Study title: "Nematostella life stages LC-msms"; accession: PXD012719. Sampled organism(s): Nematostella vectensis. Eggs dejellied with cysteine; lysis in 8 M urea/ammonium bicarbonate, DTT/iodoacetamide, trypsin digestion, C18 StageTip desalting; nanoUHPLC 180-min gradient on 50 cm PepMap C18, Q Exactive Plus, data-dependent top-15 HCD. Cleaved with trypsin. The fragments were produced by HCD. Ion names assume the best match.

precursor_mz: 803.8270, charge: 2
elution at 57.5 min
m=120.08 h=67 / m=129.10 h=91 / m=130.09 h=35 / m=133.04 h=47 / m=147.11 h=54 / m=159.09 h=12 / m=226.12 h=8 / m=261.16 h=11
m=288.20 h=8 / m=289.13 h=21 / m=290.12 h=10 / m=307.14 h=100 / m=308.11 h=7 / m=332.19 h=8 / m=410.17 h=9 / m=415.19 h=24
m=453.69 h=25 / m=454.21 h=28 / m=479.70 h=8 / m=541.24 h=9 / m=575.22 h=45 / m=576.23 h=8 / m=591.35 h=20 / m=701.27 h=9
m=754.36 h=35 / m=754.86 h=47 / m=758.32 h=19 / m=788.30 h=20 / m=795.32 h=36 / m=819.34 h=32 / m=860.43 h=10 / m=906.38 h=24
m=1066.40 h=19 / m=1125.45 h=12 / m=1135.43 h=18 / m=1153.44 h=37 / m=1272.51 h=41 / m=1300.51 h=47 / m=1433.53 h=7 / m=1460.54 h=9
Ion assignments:
m/z 307.14: y2
m/z 129.10: y1-H2O
m/z 120.08: imm(F)
m/z 147.11: y1
m/z 1300.51: b10
m/z 133.04: imm(C(cam))
m/z 575.22: b4
m/z 1272.51: a10
m/z 1153.44: b9
m/z 795.32: parent-NH3^2
m/z 130.09: y1-NH3
m/z 819.34: b6
m/z 454.21: y3
m/z 453.69: b7^2
m/z 906.38: b7
m/z 415.19: b3
m/z 289.13: y2-H2O
m/z 788.30: y6
m/z 1066.40: b8
m/z 1135.43: b9-H2O
m/z 1125.45: a9
m/z 290.12: y2-NH3
m/z 1460.54: b11
m/z 541.24: y4
m/z 410.17: b6^2
m/z 701.27: y5
m/z 1433.53: y11-NH3
m/z 308.11: int(FC[+57.0215])
Putative IDs:
* REEC[+57.0215]PFSC[+57.0215]SFC[+57.0215]K (prob. 99%)
Mods: carbamidomethylation on C4, carbamidomethylation on C8 and carbamidomethylation on C11
Chemical formula: C66H99N19O22S3
Theoretical neutral mass: 1605.6374 Da
Precursor mass error: +1.3 ppm
Share of listed intensity explained: 82%
Cleavages seen: 8 of 11